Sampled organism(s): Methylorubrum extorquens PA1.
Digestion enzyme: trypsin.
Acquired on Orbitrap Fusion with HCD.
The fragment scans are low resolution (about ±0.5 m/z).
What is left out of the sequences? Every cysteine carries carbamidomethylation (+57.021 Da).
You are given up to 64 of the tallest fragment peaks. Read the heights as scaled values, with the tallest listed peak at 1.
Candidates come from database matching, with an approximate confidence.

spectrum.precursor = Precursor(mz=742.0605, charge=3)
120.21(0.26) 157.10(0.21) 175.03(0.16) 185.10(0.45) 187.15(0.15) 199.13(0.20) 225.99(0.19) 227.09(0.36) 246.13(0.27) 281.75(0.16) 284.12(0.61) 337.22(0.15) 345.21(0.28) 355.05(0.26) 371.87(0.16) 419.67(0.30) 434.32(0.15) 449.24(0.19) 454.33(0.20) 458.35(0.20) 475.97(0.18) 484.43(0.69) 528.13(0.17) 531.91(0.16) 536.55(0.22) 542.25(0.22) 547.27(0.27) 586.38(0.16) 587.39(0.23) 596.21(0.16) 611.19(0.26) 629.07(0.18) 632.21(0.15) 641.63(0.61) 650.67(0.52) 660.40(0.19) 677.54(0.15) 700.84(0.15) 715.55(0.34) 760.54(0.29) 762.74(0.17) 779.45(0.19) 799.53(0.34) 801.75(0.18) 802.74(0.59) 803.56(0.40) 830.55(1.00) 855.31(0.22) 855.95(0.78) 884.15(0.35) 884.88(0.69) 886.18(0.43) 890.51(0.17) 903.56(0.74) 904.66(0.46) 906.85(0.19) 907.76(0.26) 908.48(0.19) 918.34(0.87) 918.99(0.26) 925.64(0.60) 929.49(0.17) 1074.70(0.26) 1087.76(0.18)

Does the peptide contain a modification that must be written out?
No reportable modification.

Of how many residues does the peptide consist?
Peptide length = 20 residues.

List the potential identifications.
QVQHAITFPEGLTSEQIVAR (near certain)

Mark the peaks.
120.21 imm. F, 175.03 y1, 246.13 y2, 345.21 y3, 458.35 y4, 547.27 b5-NH3, 586.38 y5, 650.67 y12²⁺, 677.54 b6, 715.55 y6, 760.54 b7-H2O, 802.74 y7, 884.15 b16²⁺, 903.56 y8, 904.66 y8 isotope, 908.48 b8-NH3, 925.64 b8

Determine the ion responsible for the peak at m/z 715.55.
Assignment for m/z 715.55: y6, i.e. the last 6 residues (EQIVAR), charge 1+.

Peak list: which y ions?
y1, y2, y3, y4, y5, y6, y7, y8 and y12.